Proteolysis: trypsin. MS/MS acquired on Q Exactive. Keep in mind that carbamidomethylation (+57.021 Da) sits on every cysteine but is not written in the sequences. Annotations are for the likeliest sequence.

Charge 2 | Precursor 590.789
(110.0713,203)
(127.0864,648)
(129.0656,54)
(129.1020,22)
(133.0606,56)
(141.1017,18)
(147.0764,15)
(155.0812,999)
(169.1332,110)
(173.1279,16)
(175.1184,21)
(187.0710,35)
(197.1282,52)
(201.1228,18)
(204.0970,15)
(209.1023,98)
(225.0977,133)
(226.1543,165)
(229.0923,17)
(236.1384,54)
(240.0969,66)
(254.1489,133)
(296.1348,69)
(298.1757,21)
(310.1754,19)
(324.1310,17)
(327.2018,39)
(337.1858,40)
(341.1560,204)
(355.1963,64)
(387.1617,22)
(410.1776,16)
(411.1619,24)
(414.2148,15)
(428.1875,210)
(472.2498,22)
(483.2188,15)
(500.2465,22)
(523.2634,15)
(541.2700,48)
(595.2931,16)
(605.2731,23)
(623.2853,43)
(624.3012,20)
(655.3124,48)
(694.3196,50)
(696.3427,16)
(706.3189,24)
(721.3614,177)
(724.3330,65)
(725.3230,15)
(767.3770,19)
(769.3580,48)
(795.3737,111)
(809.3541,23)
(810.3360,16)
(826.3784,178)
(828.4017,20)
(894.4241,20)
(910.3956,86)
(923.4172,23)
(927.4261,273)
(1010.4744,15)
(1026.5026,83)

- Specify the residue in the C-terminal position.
  Asparagine, written N.

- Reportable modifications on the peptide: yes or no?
  No modifications to list.

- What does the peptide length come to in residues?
  Residue count: 12.

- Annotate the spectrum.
  y1 (133.06) | y2 (204.10) | y3 (341.16) | y4 (428.19) | y5 (541.27) | y6 (655.31) | y7 (769.36) | y8 (826.38) | y9 (927.43) | y10 (1026.50) | b2 (155.08) | b3 (254.15) | b4 (355.20) | y2-17 (187.07) | y3-17 (324.13) | y4-18 (410.18) | y4-17 (411.16) | y5-18 (523.26) | y8-17 (809.35) | y9-17 (910.40) | b3-18 (236.14) | b4-18 (337.19) | a2 (127.09) | a3 (226.15) | a4 (327.20) | internal PV-28 (169.13) | internal VT-28 (173.13) | internal PV (197.13) | internal VT (201.12) | internal HA (209.10) | internal SH (225.10) | internal NN (229.09) | internal SHA (296.13) | internal PVT (298.18) | internal TGNN (387.16) | imm(H) (110.07)

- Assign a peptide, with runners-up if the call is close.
  GPVTGNNISHAN
P(correct): 0.99

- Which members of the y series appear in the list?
  y1, y2, y3, y4, y5, y6, y7, y8, y9 and y10.

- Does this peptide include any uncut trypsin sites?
  Count: 0.

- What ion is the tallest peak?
  You are looking at b2 at m/z 155.0812, which corresponds to the first 2 residues (GP), charge 1+.